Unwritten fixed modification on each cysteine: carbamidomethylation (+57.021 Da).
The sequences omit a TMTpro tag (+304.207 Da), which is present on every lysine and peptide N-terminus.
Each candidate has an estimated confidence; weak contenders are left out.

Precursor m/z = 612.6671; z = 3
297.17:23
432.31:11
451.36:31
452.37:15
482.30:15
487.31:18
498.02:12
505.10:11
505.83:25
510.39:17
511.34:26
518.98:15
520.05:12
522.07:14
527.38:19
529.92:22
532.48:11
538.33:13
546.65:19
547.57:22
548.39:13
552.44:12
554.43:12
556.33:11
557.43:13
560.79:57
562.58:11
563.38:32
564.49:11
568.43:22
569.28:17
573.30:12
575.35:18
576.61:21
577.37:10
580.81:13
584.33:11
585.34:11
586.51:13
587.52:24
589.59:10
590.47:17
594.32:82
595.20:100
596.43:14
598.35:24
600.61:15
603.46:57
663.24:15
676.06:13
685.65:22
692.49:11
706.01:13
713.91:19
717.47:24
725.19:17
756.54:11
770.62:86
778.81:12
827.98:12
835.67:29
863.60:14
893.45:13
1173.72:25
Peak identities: 297.17 -> y2 +DY, 663.24 -> y6, 863.60 -> b5, 1173.72 -> b8 +PNV, 587.52 -> b8(2+), 685.65 -> b10(2+) +PV, 713.91 -> b11(2+) +G, 770.62 -> b12(2+) +I, 827.98 -> b13(2+) +D, 554.43 -> b3-H2O, 717.47 -> b4-H2O
Suggested sequence: IGPYQPNVPVGIDY [tentative]

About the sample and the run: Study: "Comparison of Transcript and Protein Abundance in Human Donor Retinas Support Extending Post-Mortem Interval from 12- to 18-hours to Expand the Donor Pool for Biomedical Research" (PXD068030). Species of origin: Homo sapiens. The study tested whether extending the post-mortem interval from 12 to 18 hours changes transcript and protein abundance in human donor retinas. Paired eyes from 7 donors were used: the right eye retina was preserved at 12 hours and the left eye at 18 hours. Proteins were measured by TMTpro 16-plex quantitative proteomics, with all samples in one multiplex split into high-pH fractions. Recorded for this sample: material: retina (macular punch inferior to fovea); mixed in multiplex: post-mortem interval 12 h and 18 h, 7 donors; fraction: high pH fraction 24% acetonitrile. The proteins had been digested by trypsin. MS2 spectra: CID, acquired on Orbitrap Eclipse. Fragments were measured at unit resolution, so match them within 0.5 m/z.